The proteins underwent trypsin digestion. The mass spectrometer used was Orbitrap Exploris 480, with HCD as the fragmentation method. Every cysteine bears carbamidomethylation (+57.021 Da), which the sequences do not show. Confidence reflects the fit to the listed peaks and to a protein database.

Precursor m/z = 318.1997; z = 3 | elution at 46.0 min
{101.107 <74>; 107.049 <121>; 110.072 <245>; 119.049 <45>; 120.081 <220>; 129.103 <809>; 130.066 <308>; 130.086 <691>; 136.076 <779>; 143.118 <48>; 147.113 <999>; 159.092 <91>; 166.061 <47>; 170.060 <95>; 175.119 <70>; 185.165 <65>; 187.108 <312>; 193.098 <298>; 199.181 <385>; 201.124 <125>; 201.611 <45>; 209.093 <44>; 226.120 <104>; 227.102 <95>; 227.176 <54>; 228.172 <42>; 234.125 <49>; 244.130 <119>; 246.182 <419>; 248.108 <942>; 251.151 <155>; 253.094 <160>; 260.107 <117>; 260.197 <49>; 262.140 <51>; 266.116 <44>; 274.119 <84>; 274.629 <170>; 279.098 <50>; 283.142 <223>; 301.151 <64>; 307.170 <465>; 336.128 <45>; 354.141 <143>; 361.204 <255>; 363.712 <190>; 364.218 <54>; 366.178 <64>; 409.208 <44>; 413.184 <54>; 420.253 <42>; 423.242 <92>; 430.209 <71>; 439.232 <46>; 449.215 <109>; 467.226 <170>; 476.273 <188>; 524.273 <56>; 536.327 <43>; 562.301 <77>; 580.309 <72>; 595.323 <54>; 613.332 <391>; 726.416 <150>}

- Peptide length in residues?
  Peptide length = 8 residues.

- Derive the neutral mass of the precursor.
  Neutral mass: 951.577 Da; formula: (m/z − 1.00728) × 3.

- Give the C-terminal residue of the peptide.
  It is lysine (K).

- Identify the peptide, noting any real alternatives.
  IILHDTIK (99%)

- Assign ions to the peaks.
  101.107: imm. K, 110.072: imm. H, 129.103: y1-H2O, 130.086: y1-NH3, 147.113: y1, 199.181: a2, 227.176: b2, 260.197: y2, 307.170: y5^2, 336.128: HDT-H2O internal, 354.141: HDT internal, 363.712: y6^2, 366.178: LHD internal, 420.253: y7^2, 467.226: LHDT internal, 476.273: y4, 595.323: y5-H2O, 613.332: y5, 726.416: y6